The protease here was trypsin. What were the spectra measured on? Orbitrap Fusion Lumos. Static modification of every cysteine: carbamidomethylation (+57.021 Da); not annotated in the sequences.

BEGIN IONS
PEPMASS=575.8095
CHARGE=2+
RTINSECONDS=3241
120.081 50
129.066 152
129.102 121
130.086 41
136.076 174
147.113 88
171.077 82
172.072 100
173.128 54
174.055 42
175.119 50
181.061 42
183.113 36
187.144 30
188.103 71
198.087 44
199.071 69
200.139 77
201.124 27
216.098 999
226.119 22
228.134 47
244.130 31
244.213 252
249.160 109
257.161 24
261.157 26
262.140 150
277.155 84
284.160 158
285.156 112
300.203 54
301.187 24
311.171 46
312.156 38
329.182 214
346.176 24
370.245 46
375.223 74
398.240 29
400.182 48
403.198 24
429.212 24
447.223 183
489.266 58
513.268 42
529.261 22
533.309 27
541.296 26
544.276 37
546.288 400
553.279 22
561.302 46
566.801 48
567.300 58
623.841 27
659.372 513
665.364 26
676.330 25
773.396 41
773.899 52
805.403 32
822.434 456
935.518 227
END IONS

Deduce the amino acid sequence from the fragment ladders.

For precursor m/z 575.8095 and charge 2+: neutral mass 1149.604 Da.

y series, reading in from the C-terminus, initial value water plus a proton (19.018):
y1 147.113: +128.095 = K
y2 262.140: +115.027 = D
y3 375.223: +113.083 = L/I
y4 489.266: +114.043 = N
y5 546.288: +57.022 = G
y6 659.372: +113.084 = L/I
y7 822.434: +163.062 = Y
y8 935.518: +113.084 = L/I
Step from the last y ion to MH+: 215.09 = a gap consistent with N + T, or Q + S

The b-ion series, read from the N-terminus, with a start of 1.007 (one proton):
b2 216.098: +215.091 = a gap consistent with N + T, or Q + S
b3 329.182: +113.084 = L/I

Result: <gap 215.091>LYLGNLDK, incomplete where a mass is shown. I and L are not distinguished.

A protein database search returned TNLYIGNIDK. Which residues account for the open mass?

- TN: calculated 215.091, observed 215.091
Whole peptide: calculated 1149.603 Da, measured 1149.604.

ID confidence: 99%
Identified fragments:
147.113: y1
262.140: y2
375.223: y3
489.266: y4
546.288: y5
659.372: y6
822.434: y7
935.518: y8
216.098: b2
329.182: b3
129.102: y1-H2O
130.086: y1-NH3
244.130: y2-H2O
529.261: y5-NH3
805.403: y7-NH3
198.087: b2-H2O
199.071: b2-NH3
311.171: b3-H2O
312.156: b3-NH3
188.103: a2
301.187: a3
566.801: prec-H2O++
567.300: prec-NH3++
172.072: int. GN
200.139: int. NL-CO
228.134: int. NL
249.160: int. LY-CO
277.155: int. LY
285.156: int. IGN
398.240: int. IGNI
400.182: int. GNID
136.076: immonium Y